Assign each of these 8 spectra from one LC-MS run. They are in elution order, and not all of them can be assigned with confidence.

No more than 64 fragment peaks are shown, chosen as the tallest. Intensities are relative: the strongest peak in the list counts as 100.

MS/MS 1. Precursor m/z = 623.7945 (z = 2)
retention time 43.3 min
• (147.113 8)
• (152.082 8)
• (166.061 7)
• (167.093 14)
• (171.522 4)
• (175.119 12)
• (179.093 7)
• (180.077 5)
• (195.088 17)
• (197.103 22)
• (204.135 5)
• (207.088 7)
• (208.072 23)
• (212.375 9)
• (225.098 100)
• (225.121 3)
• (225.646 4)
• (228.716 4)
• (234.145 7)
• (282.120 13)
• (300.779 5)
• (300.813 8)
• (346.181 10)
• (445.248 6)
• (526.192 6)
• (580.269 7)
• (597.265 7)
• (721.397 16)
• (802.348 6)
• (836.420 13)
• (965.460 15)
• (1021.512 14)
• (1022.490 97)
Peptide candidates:
1) SHGQ[+0.9840]DYLVGNR (prob. 99%)
Mass error: +0.5 ppm; Share of listed intensity explained: 74%; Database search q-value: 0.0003
Peak assignments:
• (147.113 8) "?"
• (152.082 8) "?"
• (166.061 7) "?"
• (167.093 14) "HG-CO internal"
• (171.522 4) "?"
• (175.119 12) "y1"
• (179.093 7) "?"
• (180.077 5) "?"
• (195.088 17) "HG internal"
• (197.103 22) "a2"
• (204.135 5) "?"
• (207.088 7) "b2-H2O"
• (208.072 23) "?"
• (212.375 9) "?"
• (225.098 100) "b2"
• (225.121 3) "?"
• (225.646 4) "?"
• (228.716 4) "?"
• (234.145 7) "?"
• (282.120 13) "b3"
• (300.779 5) "?"
• (300.813 8) "?"
• (346.181 10) "y3"
• (445.248 6) "y4"
• (526.192 6) "b5"
• (580.269 7) "y10++"
• (597.265 7) "?"
• (721.397 16) "y6"
• (802.348 6) "b7"
• (836.420 13) "y7"
• (965.460 15) "y8"
• (1021.512 14) "?"
• (1022.490 97) "y9"

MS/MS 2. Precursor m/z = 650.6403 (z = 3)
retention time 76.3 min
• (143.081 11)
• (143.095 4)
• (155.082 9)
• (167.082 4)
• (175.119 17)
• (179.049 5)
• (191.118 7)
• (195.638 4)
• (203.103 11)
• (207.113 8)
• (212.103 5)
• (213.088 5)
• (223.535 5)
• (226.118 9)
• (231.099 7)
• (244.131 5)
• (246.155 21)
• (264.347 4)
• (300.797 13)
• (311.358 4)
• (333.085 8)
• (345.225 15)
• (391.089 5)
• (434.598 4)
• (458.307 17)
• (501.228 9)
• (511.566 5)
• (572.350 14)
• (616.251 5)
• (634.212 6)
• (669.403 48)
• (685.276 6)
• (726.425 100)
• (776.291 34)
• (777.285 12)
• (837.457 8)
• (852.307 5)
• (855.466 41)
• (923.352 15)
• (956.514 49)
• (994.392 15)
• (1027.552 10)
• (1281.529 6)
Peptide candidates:
1) AADKDN[+0.9840]C[+57.0215]FATEGPNLVAR (prob. 99%)
Mass error: +2.1 ppm; Share of listed intensity explained: 80%; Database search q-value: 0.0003; Protein match: Albumin (Alb, P02770); Protein's organism: Rattus norvegicus
Peak assignments:
• (143.081 11) "b2"
• (143.095 4) "?"
• (155.082 9) "GP internal"
• (167.082 4) "?"
• (175.119 17) "y1"
• (179.049 5) "?"
• (191.118 7) "?"
• (195.638 4) "?"
• (203.103 11) "TE-CO internal"
• (207.113 8) "?"
• (212.103 5) "PN internal"
• (213.088 5) "TE-H2O internal"
• (223.535 5) "?"
• (226.118 9) "?"
• (231.099 7) "TE internal"
• (244.131 5) "DK internal"
• (246.155 21) "y2"
• (264.347 4) "?"
• (300.797 13) "?"
• (311.358 4) "?"
• (333.085 8) "?"
• (345.225 15) "y3"
• (391.089 5) "DN[+0.9840]C[+57.0215] internal"
• (434.598 4) "?"
• (458.307 17) "y4"
• (501.228 9) "b5"
• (511.566 5) "?"
• (572.350 14) "y5"
• (616.251 5) "b6"
• (634.212 6) "?"
• (669.403 48) "y6"
• (685.276 6) "?"
• (726.425 100) "y7"
• (776.291 34) "b7"
• (777.285 12) "?"
• (837.457 8) "y8-H2O"
• (852.307 5) "?"
• (855.466 41) "y8"
• (923.352 15) "b8"
• (956.514 49) "y9"
• (994.392 15) "b9"
• (1027.552 10) "y10"
• (1281.529 6) "?"

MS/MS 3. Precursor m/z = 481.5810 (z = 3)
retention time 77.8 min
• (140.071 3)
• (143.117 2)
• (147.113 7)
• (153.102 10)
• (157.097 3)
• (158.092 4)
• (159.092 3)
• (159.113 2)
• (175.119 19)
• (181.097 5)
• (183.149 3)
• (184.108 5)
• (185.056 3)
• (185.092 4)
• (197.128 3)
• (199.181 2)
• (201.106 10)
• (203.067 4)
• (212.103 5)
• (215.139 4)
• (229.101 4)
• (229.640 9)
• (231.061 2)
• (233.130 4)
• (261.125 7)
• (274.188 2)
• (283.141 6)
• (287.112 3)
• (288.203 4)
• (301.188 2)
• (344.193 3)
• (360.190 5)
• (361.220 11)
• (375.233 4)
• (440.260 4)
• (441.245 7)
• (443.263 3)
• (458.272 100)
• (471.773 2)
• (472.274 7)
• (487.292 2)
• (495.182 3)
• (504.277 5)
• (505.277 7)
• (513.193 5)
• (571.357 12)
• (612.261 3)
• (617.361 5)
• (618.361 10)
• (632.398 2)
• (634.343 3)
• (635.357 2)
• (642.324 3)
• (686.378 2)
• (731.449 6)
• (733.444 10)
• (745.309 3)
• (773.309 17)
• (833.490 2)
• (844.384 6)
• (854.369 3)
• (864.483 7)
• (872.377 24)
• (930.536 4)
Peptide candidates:
1) DDN[-17.0265]GKPYVLPSVR (prob. 70%)
Peak assignments:
• (140.071 3) "?"
• (143.117 2) "?"
• (147.113 7) "?"
• (153.102 10) "?"
• (157.097 3) "PS-CO internal"
• (158.092 4) "y1-NH3"
• (159.092 3) "?"
• (159.113 2) "?"
• (175.119 19) "y1"
• (181.097 5) "?"
• (183.149 3) "?"
• (184.108 5) "?"
• (185.056 3) "?"
• (185.092 4) "PS internal"
• (197.128 3) "?"
• (199.181 2) "?"
• (201.106 10) "?"
• (203.067 4) "a2"
• (212.103 5) "?"
• (215.139 4) "?"
• (229.101 4) "?"
• (229.640 9) "y4++"
• (231.061 2) "b2"
• (233.130 4) "PY-CO internal"
• (261.125 7) "PY internal"
• (274.188 2) "y2"
• (283.141 6) "N[-17.0265]GK internal"
• (287.112 3) "?"
• (288.203 4) "?"
• (301.188 2) "?"
• (344.193 3) "y3-NH3"
• (360.190 5) "PYV internal"
• (361.220 11) "y3"
• (375.233 4) "?"
• (440.260 4) "y4-H2O"
• (441.245 7) "y4-NH3"
• (443.263 3) "?"
• (458.272 100) "y4"
• (471.773 2) "?"
• (472.274 7) "?"
• (487.292 2) "?"
• (495.182 3) "b5-H2O"
• (504.277 5) "?"
• (505.277 7) "?"
• (513.193 5) "b5"
• (571.357 12) "y5"
• (612.261 3) "?"
• (617.361 5) "?"
• (618.361 10) "?"
• (632.398 2) "?"
• (634.343 3) "?"
• (635.357 2) "?"
• (642.324 3) "?"
• (686.378 2) "?"
• (731.449 6) "?"
• (733.444 10) "?"
• (745.309 3) "?"
• (773.309 17) "b7"
• (833.490 2) "y7"
• (844.384 6) "a8"
• (854.369 3) "b8-H2O"
• (864.483 7) "?"
• (872.377 24) "b8"
• (930.536 4) "y8"

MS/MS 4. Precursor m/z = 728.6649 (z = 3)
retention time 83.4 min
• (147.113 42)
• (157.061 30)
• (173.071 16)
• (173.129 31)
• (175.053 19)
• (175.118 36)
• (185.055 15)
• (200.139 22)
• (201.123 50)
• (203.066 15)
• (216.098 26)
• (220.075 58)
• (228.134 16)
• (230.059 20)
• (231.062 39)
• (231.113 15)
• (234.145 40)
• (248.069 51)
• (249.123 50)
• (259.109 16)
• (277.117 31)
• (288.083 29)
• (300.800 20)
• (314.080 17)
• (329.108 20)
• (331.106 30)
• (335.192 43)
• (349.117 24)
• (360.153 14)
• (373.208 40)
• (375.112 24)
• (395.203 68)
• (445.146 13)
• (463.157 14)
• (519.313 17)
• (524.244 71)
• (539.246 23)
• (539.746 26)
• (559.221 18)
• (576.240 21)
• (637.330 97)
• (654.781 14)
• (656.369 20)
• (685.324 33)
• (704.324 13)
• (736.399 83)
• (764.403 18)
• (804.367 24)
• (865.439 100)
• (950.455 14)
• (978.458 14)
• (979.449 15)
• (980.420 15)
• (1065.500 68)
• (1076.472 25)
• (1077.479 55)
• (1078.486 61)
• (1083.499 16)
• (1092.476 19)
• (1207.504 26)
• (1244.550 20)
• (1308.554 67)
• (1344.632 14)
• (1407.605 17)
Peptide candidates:
1) C[+57.0215]STNLSLVTDC[+57.0215]M[+15.9949]EHALTSK picked at isotope +1 (prob. 99%)
Share of listed intensity explained: 32%; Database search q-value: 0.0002
Peak assignments:
• (147.113 42) "y1"
• (157.061 30) "?"
• (173.071 16) "?"
• (173.129 31) "?"
• (175.053 19) "?"
• (175.118 36) "?"
• (185.055 15) "?"
• (200.139 22) "?"
• (201.123 50) "?"
• (203.066 15) "?"
• (216.098 26) "?"
• (220.075 58) "a2"
• (228.134 16) "?"
• (230.059 20) "b2-H2O"
• (231.062 39) "?"
• (231.113 15) "?"
• (234.145 40) "y2"
• (248.069 51) "b2"
• (249.123 50) "?"
• (259.109 16) "?"
• (277.117 31) "?"
• (288.083 29) "?"
• (300.800 20) "?"
• (314.080 17) "?"
• (329.108 20) "?"
• (331.106 30) "b3-H2O"
• (335.192 43) "y3"
• (349.117 24) "b3"
• (360.153 14) "?"
• (373.208 40) "ALTS internal"
• (375.112 24) "?"
• (395.203 68) "?"
• (445.146 13) "b4-H2O"
• (463.157 14) "b4"
• (519.313 17) "y5"
• (524.244 71) "?"
• (539.246 23) "?"
• (539.746 26) "?"
• (559.221 18) "b5-NH3"
• (576.240 21) "b5"
• (637.330 97) "?"
• (654.781 14) "y11++"
• (656.369 20) "y6"
• (685.324 33) "?"
• (704.324 13) "y12++"
• (736.399 83) "?"
• (764.403 18) "?"
• (804.367 24) "y14++"
• (865.439 100) "?"
• (950.455 14) "?"
• (978.458 14) "?"
• (979.449 15) "?"
• (980.420 15) "?"
• (1065.500 68) "?"
• (1076.472 25) "?"
• (1077.479 55) "?"
• (1078.486 61) "?"
• (1083.499 16) "?"
• (1092.476 19) "y9"
• (1207.504 26) "y10"
• (1244.550 20) "y11-CH4SO"
• (1308.554 67) "y11"
• (1344.632 14) "?"
• (1407.605 17) "y12"

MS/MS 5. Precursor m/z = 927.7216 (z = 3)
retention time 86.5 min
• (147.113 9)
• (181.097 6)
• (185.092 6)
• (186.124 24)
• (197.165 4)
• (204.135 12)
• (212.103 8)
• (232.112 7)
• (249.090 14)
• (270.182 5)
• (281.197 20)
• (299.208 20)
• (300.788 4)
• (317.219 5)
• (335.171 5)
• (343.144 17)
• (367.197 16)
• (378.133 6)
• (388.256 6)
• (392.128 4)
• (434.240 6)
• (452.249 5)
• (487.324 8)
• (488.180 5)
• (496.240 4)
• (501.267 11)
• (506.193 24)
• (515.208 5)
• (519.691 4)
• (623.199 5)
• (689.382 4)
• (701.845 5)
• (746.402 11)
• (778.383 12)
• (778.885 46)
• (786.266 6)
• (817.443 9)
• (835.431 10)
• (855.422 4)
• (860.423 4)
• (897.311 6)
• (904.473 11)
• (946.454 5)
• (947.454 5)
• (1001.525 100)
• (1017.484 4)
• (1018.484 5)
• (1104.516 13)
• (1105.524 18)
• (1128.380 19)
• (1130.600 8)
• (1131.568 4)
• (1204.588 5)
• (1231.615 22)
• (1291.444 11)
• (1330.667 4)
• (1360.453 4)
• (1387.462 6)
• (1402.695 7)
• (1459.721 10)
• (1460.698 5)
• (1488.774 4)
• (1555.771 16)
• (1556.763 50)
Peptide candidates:
1) M[+15.9949]TEQPMM[+31.9898]C[+57.0215]AYC[+57.0215]VTEPSAGSDVAGIK (prob. 50%)
2) M[+15.9949]TEQPM[+31.9898]MC[+57.0215]AYC[+57.0215]VTEPSAGSDVAGIK (prob. 40%)
The site of the modification is ambiguous.
Protein match: Medium-chain specific acyl-CoA dehydrogenase, mitochondrial (Acadm, P08503); Protein's organism: Rattus norvegicus
Peak assignments, taking the likeliest candidate:
• (147.113 9) "y1"
• (181.097 6) "?"
• (185.092 6) "b2-CH4SO"
• (186.124 24) "?"
• (197.165 4) "?"
• (204.135 12) "?"
• (212.103 8) "?"
• (232.112 7) "?"
• (249.090 14) "b2"
• (270.182 5) "?"
• (281.197 20) "?"
• (299.208 20) "y3-H2O"
• (300.788 4) "?"
• (317.219 5) "y3"
• (335.171 5) "?"
• (343.144 17) "?"
• (367.197 16) "?"
• (378.133 6) "b3"
• (388.256 6) "y4"
• (392.128 4) "PMM[+31.9898] internal"
• (434.240 6) "?"
• (452.249 5) "?"
• (487.324 8) "y5"
• (488.180 5) "b4-H2O"
• (496.240 4) "?"
• (501.267 11) "y11++"
• (506.193 24) "b4"
• (515.208 5) "PSAGSD internal"
• (519.691 4) "?"
• (623.199 5) "PMM[+31.9898]C[+57.0215]A internal"
• (689.382 4) "y7"
• (701.845 5) "?"
• (746.402 11) "y8"
• (778.383 12) "?"
• (778.885 46) "?"
• (786.266 6) "PMM[+31.9898]C[+57.0215]AY internal"
• (817.443 9) "y9"
• (835.431 10) "?"
• (855.422 4) "?"
• (860.423 4) "?"
• (897.311 6) "b7"
• (904.473 11) "y10"
• (946.454 5) "?"
• (947.454 5) "?"
• (1001.525 100) "y11"
• (1017.484 4) "?"
• (1018.484 5) "?"
• (1104.516 13) "?"
• (1105.524 18) "?"
• (1128.380 19) "b9"
• (1130.600 8) "?"
• (1131.568 4) "?"
• (1204.588 5) "?"
• (1231.615 22) "y13"
• (1291.444 11) "b10"
• (1330.667 4) "?"
• (1360.453 4) "?"
• (1387.462 6) "?"
• (1402.695 7) "?"
• (1459.721 10) "?"
• (1460.698 5) "?"
• (1488.774 4) "?"
• (1555.771 16) "?"
• (1556.763 50) "?"

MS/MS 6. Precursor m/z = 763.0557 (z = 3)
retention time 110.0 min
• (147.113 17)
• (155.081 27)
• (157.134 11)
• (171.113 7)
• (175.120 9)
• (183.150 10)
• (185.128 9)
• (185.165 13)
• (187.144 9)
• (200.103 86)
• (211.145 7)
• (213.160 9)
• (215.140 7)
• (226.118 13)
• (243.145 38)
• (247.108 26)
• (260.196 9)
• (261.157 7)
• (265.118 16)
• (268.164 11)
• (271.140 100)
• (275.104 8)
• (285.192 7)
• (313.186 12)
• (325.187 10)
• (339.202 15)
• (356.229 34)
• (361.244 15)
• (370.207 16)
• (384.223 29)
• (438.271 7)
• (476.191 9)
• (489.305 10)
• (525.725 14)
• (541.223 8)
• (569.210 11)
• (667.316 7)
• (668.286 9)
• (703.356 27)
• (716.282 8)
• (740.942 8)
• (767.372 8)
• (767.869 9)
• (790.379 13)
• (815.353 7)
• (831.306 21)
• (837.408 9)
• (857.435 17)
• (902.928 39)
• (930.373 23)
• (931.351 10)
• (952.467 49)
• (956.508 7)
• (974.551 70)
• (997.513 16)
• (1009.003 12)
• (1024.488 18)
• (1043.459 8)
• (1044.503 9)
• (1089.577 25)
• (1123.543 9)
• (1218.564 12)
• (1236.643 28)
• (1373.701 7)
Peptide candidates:
1) AGAAIVGVN[+0.9840]C[+57.0215]HFDPSTSLQTIK (prob. 95%)
Mass error: +6.0 ppm; Share of listed intensity explained: 58%; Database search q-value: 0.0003
Peak assignments:
• (147.113 17) "y1"
• (155.081 27) "?"
• (157.134 11) "AI-CO internal"
• (171.113 7) "?"
• (175.120 9) "?"
• (183.150 10) "?"
• (185.128 9) "AI internal"
• (185.165 13) "IV-CO internal"
• (187.144 9) "TI-CO internal"
• (200.103 86) "b3"
• (211.145 7) "?"
• (213.160 9) "IV internal"
• (215.140 7) "TI internal"
• (226.118 13) "?"
• (243.145 38) "a4"
• (247.108 26) "?"
• (260.196 9) "y2"
• (261.157 7) "?"
• (265.118 16) "?"
• (268.164 11) "?"
• (271.140 100) "b4"
• (275.104 8) "?"
• (285.192 7) "?"
• (313.186 12) "GAAI internal"
• (325.187 10) "?"
• (339.202 15) "?"
• (356.229 34) "a5"
• (361.244 15) "y3"
• (370.207 16) "?"
• (384.223 29) "b5"
• (438.271 7) "?"
• (476.191 9) "?"
• (489.305 10) "y4"
• (525.725 14) "?"
• (541.223 8) "?"
• (569.210 11) "?"
• (667.316 7) "?"
• (668.286 9) "?"
• (703.356 27) "?"
• (716.282 8) "?"
• (740.942 8) "?"
• (767.372 8) "y13++"
• (767.869 9) "y13++ iso1"
• (790.379 13) "?"
• (815.353 7) "?"
• (831.306 21) "?"
• (837.408 9) "?"
• (857.435 17) "?"
• (902.928 39) "y16++"
• (930.373 23) "?"
• (931.351 10) "?"
• (952.467 49) "y17++"
• (956.508 7) "?"
• (974.551 70) "y9"
• (997.513 16) "?"
• (1009.003 12) "y18++"
• (1024.488 18) "?"
• (1043.459 8) "?"
• (1044.503 9) "?"
• (1089.577 25) "y10"
• (1123.543 9) "?"
• (1218.564 12) "?"
• (1236.643 28) "y11"
• (1373.701 7) "y12"

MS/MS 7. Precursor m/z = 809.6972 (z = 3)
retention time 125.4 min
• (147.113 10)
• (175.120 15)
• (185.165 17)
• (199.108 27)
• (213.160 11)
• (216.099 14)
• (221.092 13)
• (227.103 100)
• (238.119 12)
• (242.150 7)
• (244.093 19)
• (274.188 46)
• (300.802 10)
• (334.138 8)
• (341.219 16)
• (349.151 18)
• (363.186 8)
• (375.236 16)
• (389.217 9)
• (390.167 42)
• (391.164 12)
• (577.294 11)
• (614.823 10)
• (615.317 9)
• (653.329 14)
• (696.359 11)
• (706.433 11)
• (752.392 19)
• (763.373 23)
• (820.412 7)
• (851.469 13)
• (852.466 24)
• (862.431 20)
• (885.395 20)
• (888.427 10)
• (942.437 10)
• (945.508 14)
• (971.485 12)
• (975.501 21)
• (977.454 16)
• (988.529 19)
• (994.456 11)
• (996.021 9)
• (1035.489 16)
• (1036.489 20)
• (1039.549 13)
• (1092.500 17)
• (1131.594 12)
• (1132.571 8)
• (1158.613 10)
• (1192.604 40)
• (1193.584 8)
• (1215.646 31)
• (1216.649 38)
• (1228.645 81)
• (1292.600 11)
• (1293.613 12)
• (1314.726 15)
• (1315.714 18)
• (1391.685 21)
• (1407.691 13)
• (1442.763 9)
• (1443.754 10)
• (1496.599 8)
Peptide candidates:
1) DQTEAIPC[+57.0215]VVGDEEVWTSDVR, carrying a sodium ion in place of a proton (+21.982 Da) at an undetermined site (prob. 40%)
Peak assignments:
• (147.113 10) "?"
• (175.120 15) "y1"
• (185.165 17) "?"
• (199.108 27) "?"
• (213.160 11) "?"
• (216.099 14) "a2"
• (221.092 13) "?"
• (227.103 100) "?"
• (238.119 12) "?"
• (242.150 7) "?"
• (244.093 19) "b2"
• (274.188 46) "y2"
• (300.802 10) "?"
• (334.138 8) "?"
• (341.219 16) "?"
• (349.151 18) "?"
• (363.186 8) "?"
• (375.236 16) "?"
• (389.217 9) "y3"
• (390.167 42) "?"
• (391.164 12) "?"
• (577.294 11) "y5"
• (614.823 10) "?"
• (615.317 9) "?"
• (653.329 14) "?"
• (696.359 11) "?"
• (706.433 11) "?"
• (752.392 19) "?"
• (763.373 23) "y6"
• (820.412 7) "?"
• (851.469 13) "?"
• (852.466 24) "?"
• (862.431 20) "?"
• (885.395 20) "y15++"
• (888.427 10) "?"
• (942.437 10) "?"
• (945.508 14) "?"
• (971.485 12) "?"
• (975.501 21) "?"
• (977.454 16) "y17++"
• (988.529 19) "?"
• (994.456 11) "?"
• (996.021 9) "?"
• (1035.489 16) "?"
• (1036.489 20) "?"
• (1039.549 13) "?"
• (1092.500 17) "y19++"
• (1131.594 12) "?"
• (1132.571 8) "?"
• (1158.613 10) "?"
• (1192.604 40) "?"
• (1193.584 8) "?"
• (1215.646 31) "?"
• (1216.649 38) "?"
• (1228.645 81) "?"
• (1292.600 11) "?"
• (1293.613 12) "?"
• (1314.726 15) "?"
• (1315.714 18) "?"
• (1391.685 21) "?"
• (1407.691 13) "?"
• (1442.763 9) "?"
• (1443.754 10) "?"
• (1496.599 8) "?"

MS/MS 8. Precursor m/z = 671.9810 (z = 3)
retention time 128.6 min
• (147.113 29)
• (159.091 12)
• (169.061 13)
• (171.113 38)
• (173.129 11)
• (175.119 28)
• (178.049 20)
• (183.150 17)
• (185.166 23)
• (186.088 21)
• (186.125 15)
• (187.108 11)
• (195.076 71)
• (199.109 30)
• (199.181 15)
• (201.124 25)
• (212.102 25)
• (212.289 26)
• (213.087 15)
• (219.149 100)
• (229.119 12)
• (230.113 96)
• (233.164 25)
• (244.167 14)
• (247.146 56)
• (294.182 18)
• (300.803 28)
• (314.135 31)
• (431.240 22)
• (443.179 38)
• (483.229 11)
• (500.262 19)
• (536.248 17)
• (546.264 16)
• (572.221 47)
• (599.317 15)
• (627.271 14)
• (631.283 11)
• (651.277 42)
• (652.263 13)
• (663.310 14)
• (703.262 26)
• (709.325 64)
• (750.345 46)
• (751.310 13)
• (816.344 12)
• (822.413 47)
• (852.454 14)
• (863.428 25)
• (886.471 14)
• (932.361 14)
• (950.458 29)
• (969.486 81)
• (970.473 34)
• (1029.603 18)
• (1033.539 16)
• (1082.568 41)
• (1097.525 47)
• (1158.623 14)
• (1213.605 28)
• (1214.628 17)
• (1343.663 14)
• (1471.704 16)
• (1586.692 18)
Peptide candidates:
1) TQPTDEEMLFIYS[+27.9949]HFK (prob. 90%)
Mass error: +1.1 ppm; Share of listed intensity explained: 39%; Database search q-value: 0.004; Protein match: Acyl-CoA-binding protein (Dbi, P11030); Protein's organism: Rattus norvegicus
Peak assignments:
• (147.113 29) "y1"
• (159.091 12) "?"
• (169.061 13) "?"
• (171.113 38) "?"
• (173.129 11) "?"
• (175.119 28) "?"
• (178.049 20) "?"
• (183.150 17) "?"
• (185.166 23) "?"
• (186.088 21) "?"
• (186.125 15) "?"
• (187.108 11) "?"
• (195.076 71) "?"
• (199.109 30) "?"
• (199.181 15) "?"
• (201.124 25) "?"
• (212.102 25) "b2-H2O"
• (212.289 26) "?"
• (213.087 15) "b2-NH3"
• (219.149 100) "?"
• (229.119 12) "?"
• (230.113 96) "b2"
• (233.164 25) "?"
• (244.167 14) "?"
• (247.146 56) "?"
• (294.182 18) "y2"
• (300.803 28) "?"
• (314.135 31) "PTD internal"
• (431.240 22) "y3"
• (443.179 38) "PTDE internal"
• (483.229 11) "?"
• (500.262 19) "?"
• (536.248 17) "?"
• (546.264 16) "y4"
• (572.221 47) "PTDEE internal"
• (599.317 15) "?"
• (627.271 14) "?"
• (631.283 11) "?"
• (651.277 42) "?"
• (652.263 13) "?"
• (663.310 14) "y10-NH3++"
• (703.262 26) "PTDEEM internal"
• (709.325 64) "y5"
• (750.345 46) "?"
• (751.310 13) "?"
• (816.344 12) "?"
• (822.413 47) "y6"
• (852.454 14) "?"
• (863.428 25) "?"
• (886.471 14) "?"
• (932.361 14) "b8"
• (950.458 29) "?"
• (969.486 81) "y7"
• (970.473 34) "?"
• (1029.603 18) "?"
• (1033.539 16) "?"
• (1082.568 41) "y8"
• (1097.525 47) "?"
• (1158.623 14) "?"
• (1213.605 28) "y9"
• (1214.628 17) "?"
• (1343.663 14) "?"
• (1471.704 16) "y11"
• (1586.692 18) "y12"

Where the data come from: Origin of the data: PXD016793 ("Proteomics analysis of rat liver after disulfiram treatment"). The sample analysed here came from Rattus norvegicus. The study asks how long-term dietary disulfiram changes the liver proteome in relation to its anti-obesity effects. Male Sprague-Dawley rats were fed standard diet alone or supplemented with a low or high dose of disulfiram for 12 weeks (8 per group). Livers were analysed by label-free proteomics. Recorded for this sample: strain: Sprague-Dawley; material: liver; treatment: none (standard diet alone); dose: 0 mg/kg body weight; medium: standard diet; time: 12 weeks. Digestion protease: trypsin. Measured on Q Exactive (HCD).